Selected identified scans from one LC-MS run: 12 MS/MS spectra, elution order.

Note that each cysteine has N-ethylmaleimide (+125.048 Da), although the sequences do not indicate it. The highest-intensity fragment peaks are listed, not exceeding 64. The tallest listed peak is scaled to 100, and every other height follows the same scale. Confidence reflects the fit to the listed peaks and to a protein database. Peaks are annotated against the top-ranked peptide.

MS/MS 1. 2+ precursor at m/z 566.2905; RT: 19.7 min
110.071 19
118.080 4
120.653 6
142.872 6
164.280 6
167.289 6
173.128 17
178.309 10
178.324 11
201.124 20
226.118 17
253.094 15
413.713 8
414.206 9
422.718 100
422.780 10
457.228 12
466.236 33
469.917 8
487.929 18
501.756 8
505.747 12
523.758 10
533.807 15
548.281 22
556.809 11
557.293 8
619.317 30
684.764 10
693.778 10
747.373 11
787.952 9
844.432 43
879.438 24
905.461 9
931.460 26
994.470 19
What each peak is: y6 548.281, y7 619.317, y8 747.373, y9 844.432, y9^2 422.718, y10 931.460, y10^2 466.236, b2 201.124, y9-18^2 413.713, y9-17^2 414.206, y10-18^2 457.228, a2 173.128, parent-18^2 557.293, internal-PQ 226.118
Top candidate: SLSPQATGGSAR (0.90)
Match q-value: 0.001; Observed mass: 1130.566 Da; Order taken from the database: S1-L2, T7-R12

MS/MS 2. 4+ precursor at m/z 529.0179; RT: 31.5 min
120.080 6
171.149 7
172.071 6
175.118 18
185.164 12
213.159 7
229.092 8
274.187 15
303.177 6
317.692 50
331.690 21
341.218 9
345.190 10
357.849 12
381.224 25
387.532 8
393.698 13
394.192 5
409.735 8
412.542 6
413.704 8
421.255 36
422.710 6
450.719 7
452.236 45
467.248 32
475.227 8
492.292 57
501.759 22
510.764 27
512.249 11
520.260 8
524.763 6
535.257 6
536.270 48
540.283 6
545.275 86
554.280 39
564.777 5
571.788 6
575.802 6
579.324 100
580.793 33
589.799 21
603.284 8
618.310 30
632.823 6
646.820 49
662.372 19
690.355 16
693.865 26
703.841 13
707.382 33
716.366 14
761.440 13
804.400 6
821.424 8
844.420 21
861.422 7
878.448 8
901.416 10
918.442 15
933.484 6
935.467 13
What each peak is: y1 175.118, y2 274.187, y3 421.255, y4 492.292, y5 579.324, y6 707.382, y7 821.424, y8 878.448, y9 935.467, b4 452.236, b6 662.372, b6^2 331.690, b7 761.440, b7^2 381.224, b8^2 409.735, b9 933.484, b9^2 467.248, b10^2 510.764, b11^2 554.280, b12^2 589.799, b13^2 618.310, b13^3 412.542, b14^2 646.820, b15^2 703.841, b16^3 512.249, y6-17 690.355, y6-18^2 345.190, y7-17 804.400, y8-17 861.422, y9-17 918.442, b10-18^2 501.759, b11-18^2 545.275, b12-18^2 580.793, parent-17^4 524.763, internal-GN 172.071, internal-IV-28 185.164, internal-IV 213.159, internal-GGN 229.092, imm. F 120.080
Top candidate: TRGHPIVGDSSAGGNQSAFVR (0.99)
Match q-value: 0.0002; Observed mass: 2112.042 Da; Order taken from the database: T1-H4, P5-I6

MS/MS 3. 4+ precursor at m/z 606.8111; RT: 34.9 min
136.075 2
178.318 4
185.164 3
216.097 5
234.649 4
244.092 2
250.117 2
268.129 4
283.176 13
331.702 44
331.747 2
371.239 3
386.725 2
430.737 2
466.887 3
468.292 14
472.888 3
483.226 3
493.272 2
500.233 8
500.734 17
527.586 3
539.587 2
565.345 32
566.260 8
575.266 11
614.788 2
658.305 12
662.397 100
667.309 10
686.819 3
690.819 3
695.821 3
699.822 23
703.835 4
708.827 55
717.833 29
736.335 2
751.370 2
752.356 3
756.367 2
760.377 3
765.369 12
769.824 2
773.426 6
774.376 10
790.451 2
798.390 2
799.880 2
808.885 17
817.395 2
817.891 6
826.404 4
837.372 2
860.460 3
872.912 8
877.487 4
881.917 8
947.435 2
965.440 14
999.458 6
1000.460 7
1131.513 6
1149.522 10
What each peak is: y3 371.239, y4 468.292, y4^2 234.649, y5 565.345, y5^2 283.176, y6 662.397, y6^2 331.702, y7 790.451, y8 877.487, b7 736.335, b9 965.440, b9^2 483.226, b11 1149.522, b11^2 575.266, b13^2 667.309, b14^2 717.833, b15^2 774.376, b16^2 817.891, b17^2 881.917, y7-17 773.426, y8-17 860.460, y8-17^2 430.737, b3-18 244.092, b9-18 947.435, b11-18 1131.513, b11-18^2 566.260, b12-18^2 614.788, b13-18^2 658.305, b14-18^2 708.827, b15-18^2 765.369, b16-18^2 808.885, b17-18^2 872.912, internal-SQ 216.097
Top candidate: SSSISHHTQPSPSTLSQPPPPVR (0.99)
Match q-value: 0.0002; Protein match: BY PROTMAP: gi|472580749|gb|EMS18527.1| AMP-activated protein kinase beta subunit [Rhodosporidium toruloides NP11] gi|647402975|emb|CDR49163.1| RHTO0S23e02014g1_1 [Rhodosporidium toruloides] (FGENESH: predicted gene_1.14, A0A0K3C5N9); Observed mass: 2423.215 Da; Order taken from the database: S1-H7, T8-Q9, P10-S11, P12-S13, P21-R23

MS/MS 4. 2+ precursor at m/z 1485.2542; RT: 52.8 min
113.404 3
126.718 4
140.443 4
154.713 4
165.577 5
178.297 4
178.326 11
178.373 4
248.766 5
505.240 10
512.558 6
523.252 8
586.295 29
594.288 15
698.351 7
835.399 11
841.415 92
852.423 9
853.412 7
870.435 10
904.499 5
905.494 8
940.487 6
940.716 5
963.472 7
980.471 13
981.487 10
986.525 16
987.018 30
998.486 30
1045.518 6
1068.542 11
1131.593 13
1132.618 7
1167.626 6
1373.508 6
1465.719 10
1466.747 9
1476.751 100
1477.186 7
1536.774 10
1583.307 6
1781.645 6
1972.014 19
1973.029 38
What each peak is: y5 586.295, y8 841.415, y9 940.487, y11 1068.542, y12 1167.626, y16 1465.719, y17 1536.774, y22 1972.014, y22^2 986.525, b8 698.351, b10 870.435, b11 998.486, b6-17 523.252, b7-17 594.288, b10-18 852.423, b10-17 853.412, b11-18 980.471, parent-17^2 1476.751, y22^2 13C 987.018, y22 13C 1973.029
Top candidate: QPAATAASTAQPPAAVAGGPSVGAVPGTPGQER (0.90)
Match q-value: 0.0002; Observed mass: 2968.494 Da; Order taken from the database: Q1-S8, T9-A10, P12-V16, G18-S21, G23-A24, P26-T28, P29-R33

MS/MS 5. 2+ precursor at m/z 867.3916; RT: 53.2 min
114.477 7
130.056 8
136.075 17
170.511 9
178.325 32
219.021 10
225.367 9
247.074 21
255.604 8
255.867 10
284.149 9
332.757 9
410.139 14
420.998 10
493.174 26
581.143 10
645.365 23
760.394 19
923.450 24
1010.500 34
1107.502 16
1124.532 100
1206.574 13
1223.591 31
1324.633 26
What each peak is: y6 645.365, y7 760.394, y8 923.450, y9 1010.500, y10 1124.532, y11 1223.591, y12 1324.633, b2 247.074, b3 410.139, y10-17 1107.502, y11-17 1206.574, b4-18 493.174, imm. Y 136.075
Top candidate: MDYTVNSYDGNSLVR (0.99)
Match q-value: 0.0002; Observed mass: 1732.769 Da; Order taken from the database: M1-D2, G10-R15

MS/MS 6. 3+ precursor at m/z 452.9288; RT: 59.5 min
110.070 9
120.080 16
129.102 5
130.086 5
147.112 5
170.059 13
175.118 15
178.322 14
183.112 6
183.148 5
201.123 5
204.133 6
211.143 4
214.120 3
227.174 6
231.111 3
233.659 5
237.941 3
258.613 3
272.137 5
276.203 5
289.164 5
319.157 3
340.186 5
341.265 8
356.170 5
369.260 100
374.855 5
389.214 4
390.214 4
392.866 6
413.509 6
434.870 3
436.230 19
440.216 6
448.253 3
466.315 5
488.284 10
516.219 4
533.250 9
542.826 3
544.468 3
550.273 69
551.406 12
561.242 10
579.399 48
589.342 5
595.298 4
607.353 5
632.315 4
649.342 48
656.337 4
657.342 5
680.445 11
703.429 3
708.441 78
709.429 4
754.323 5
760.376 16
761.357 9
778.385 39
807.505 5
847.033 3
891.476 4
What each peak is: y1 175.118, y2 289.164, y3 436.230, y4 550.273, y5 649.342, y6 778.385, y7 891.476, b3 369.260, b4 466.315, b4^2 233.659, b5 579.399, b6 708.441, b7 807.505, y2-17 272.137, y4-17 533.250, y5-17 632.315, y6-18 760.376, y6-17 761.357, a3 341.265, a5 551.406, a6 680.445, internal-PI-28 183.148, internal-PI 211.143, internal-VN 214.120, internal-PIE 340.186, imm. F 120.080
Top candidate: RLVPIEVNFNR (0.99)
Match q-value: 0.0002; Observed mass: 1355.765 Da; Order taken from the database: R1-V3

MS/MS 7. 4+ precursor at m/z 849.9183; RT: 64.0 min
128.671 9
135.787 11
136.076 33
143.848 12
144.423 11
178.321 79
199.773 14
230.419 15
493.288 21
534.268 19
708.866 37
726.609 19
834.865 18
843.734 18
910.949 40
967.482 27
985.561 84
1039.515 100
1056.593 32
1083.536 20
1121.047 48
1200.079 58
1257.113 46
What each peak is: y8 1083.536, y11^2 708.866, y14^2 910.949, y15^2 967.482, y17^2 1039.515, y18^2 1121.047, y20^2 1200.079, y21^2 1257.113, imm. Y 136.076
Top candidate: VSELVDQINGTYGSLEFQPVHHYHQTIER (0.90)
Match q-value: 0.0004; Observed mass: 3395.644 Da; Order taken from the database: V1-I8, G10-T11, G13-S14, E16-Q18, P19-H21, H22-R29

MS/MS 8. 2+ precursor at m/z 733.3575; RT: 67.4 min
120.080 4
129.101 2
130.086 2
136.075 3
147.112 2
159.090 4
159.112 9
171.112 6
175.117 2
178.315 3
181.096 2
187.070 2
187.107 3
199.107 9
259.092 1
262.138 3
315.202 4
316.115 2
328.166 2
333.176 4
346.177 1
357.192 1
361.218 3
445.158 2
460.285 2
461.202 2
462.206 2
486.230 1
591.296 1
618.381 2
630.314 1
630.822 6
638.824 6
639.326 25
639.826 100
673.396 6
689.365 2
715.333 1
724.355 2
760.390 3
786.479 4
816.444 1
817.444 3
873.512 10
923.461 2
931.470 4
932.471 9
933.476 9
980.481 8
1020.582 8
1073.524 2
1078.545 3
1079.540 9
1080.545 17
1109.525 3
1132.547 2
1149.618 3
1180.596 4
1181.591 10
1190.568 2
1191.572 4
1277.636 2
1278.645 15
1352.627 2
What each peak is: y1 147.112, y3 315.202, y6 689.365, y7 760.390, y8 923.461, y9 980.481, y10 1109.525, y12 1352.627, b2 171.112, b3 357.192, b4 486.230, y1-18 129.101, y1-17 130.086, parent-18^2 724.355, imm. Y 136.075, imm. W 159.090
Top candidate: LGWEGYASWTPAK (0.90)
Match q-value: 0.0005; Protein match: BY PROTMAP: gi|472582588|gb|EMS20266.1| translocation protein SEC63 [Rhodosporidium toruloides NP11] gi|647399092|emb|CDR43531.1| RHTO0S08e02718g1_1 [Rhodosporidium toruloides] (FGENESH: predicted gene_5.366, A0A0K3CEI6); Observed mass: 1464.700 Da; Order taken from the database: S8-T10, P11-A12

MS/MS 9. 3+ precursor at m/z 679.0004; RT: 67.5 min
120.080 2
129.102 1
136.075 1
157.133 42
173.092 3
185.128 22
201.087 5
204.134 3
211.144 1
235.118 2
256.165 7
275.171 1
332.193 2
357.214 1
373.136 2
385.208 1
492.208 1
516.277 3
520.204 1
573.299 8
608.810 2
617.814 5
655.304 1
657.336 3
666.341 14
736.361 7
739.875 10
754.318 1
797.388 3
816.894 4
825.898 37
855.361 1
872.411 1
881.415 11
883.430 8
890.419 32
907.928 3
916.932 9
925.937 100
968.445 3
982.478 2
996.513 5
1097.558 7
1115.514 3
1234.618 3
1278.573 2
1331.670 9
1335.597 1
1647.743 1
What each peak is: y2 204.134, y3 275.171, y4 332.193, y6 516.277, y7 573.299, y8 736.361, y9 883.430, y10 996.513, y11 1097.558, y12 1234.618, y12^2 617.814, y13 1331.670, y13^2 666.341, y14^2 739.875, y15^2 797.388, y16^2 825.898, y17^2 890.419, y18^2 925.937, y19^2 982.478, b2 185.128, b3 256.165, b4 385.208, y1-18 129.102, y12-18^2 608.810, y13-18^2 657.336, y16-18^2 816.894, y17-18^2 881.415, y18-18^2 916.932, a2 157.133, a4 357.214, internal-AE-28 173.092, internal-AE 201.087, internal-PH 235.118, internal-AEGD 373.136, imm. F 120.080, imm. Y 136.075
Top candidate: ALAEGDFPHTLFYGPSGAGK (0.99)
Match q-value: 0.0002; Observed mass: 2033.979 Da; Order taken from the database: P15-S16, G19-K20

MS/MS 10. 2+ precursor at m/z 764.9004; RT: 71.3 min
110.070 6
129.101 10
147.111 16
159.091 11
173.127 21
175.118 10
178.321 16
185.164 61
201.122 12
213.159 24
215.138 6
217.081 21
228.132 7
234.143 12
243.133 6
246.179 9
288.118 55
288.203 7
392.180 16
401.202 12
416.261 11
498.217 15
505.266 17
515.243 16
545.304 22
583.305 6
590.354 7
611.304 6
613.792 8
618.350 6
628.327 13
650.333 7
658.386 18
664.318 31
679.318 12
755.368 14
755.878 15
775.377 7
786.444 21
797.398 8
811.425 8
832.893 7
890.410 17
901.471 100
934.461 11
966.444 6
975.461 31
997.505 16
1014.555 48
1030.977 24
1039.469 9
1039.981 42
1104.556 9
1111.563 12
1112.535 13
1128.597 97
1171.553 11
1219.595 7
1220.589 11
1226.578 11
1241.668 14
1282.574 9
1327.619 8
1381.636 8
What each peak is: y1 175.118, y2 288.203, y3 416.261, y4 545.304, y5 658.386, y6 786.444, y7 901.471, y8 1014.555, y9 1128.597, b2 217.081, b3 288.118, b4 401.202, b5 515.243, b6 628.327, y9-17 1111.563, b5-17 498.217, b6-17 611.304, internal-LE-28 215.138, internal-LN 228.132, internal-LE 243.133
Top candidate: TDALNIDQLEQLR (0.99)
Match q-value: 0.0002; Observed mass: 1527.786 Da; Order taken from the database: T1-D2
Likely also present: VIEGLDDETVDGLHFSDTISK (3+), giving y1 147.111, b2 213.159, y2 234.143, y6 650.333, y7 797.398, y8 934.461, y11 1219.595

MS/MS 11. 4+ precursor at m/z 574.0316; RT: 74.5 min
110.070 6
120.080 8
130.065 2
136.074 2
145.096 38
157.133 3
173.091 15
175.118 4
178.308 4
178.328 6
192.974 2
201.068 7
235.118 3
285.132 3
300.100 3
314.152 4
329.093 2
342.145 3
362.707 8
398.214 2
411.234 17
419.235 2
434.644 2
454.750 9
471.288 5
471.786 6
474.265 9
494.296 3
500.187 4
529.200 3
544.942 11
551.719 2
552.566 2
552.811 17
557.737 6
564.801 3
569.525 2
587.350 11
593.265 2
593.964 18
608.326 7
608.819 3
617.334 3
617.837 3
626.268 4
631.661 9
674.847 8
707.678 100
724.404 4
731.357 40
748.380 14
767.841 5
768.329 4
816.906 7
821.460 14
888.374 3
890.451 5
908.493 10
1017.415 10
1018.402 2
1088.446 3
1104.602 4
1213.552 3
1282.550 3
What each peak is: y1 175.118, y4 474.265, y5 587.350, y6 724.404, y6^2 362.707, y7 821.460, y7^2 411.234, y8 908.493, y8^2 454.750, y10 1104.602, y10^2 552.811, y11^2 617.334, y12^2 674.847, y13^2 748.380, y14^2 816.906, y14^3 544.942, y15^2 890.451, y15^3 593.964, y16^3 631.661, y17^3 707.678, y18^3 731.357, b2 173.091, y11-18^2 608.326, y11-17^2 608.819, a2 145.096, parent-18^4 569.525, internal-PH 235.118, internal-FH 285.132, internal-AC 300.100, internal-CL-28 314.152, internal-CL 342.145, internal-HFDE 529.200, imm. H 110.070, imm. F 120.080, y11^2 13C 617.837
Top candidate: TACLFHFDEPVSPHLAVER (0.99)
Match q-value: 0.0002; Observed mass: 2292.097 Da; Order taken from the database: P10-V11, A16-E18

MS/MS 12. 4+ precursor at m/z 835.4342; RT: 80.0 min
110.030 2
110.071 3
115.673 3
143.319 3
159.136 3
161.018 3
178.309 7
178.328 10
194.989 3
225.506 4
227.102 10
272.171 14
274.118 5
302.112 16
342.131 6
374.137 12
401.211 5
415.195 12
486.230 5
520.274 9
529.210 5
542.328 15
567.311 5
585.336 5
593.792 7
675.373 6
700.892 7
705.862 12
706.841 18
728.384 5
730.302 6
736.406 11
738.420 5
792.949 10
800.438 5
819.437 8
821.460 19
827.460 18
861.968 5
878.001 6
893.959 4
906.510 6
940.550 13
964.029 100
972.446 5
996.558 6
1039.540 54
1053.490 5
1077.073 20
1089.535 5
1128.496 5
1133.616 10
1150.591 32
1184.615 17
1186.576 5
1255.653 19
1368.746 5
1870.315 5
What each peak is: y2 272.171, y3 401.211, y5 585.336, y9 1039.540, y9^2 520.274, y10 1186.576, y10^2 593.792, y12^2 706.841, b7 800.438, b9 996.558, b10 1133.616, b10^2 567.311, b13^2 700.892, b14^2 736.406, b15^2 792.949, b16^2 821.460, b17^2 878.001, b18^2 906.510, b19^2 964.029, b20^3 675.373, b21^2 1077.073, b22^2 1150.591, parent-64^4 819.437, internal-PE 227.102, internal-DPE 342.131, internal-PEM[Oxidation] 374.137, imm. H 110.071
Top candidate: SRPQIFAPVHPVAALGLGDPEM[Oxidation]PEDLALEPR (0.98)
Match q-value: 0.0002; Observed mass: 3337.708 Da; Order taken from the database: S1-A7, P8-V9, P11-A13, P23-L26, A27-L28, P30-R31

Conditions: Organisms in this study: Yarrowia lipolytica and Rhodotorula toruloides. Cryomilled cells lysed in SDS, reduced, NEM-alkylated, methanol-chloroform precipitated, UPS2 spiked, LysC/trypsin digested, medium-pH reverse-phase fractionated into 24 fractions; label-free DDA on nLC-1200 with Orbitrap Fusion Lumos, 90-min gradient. The peptides come from proteins digested with trypsin. Fragmentation by HCD.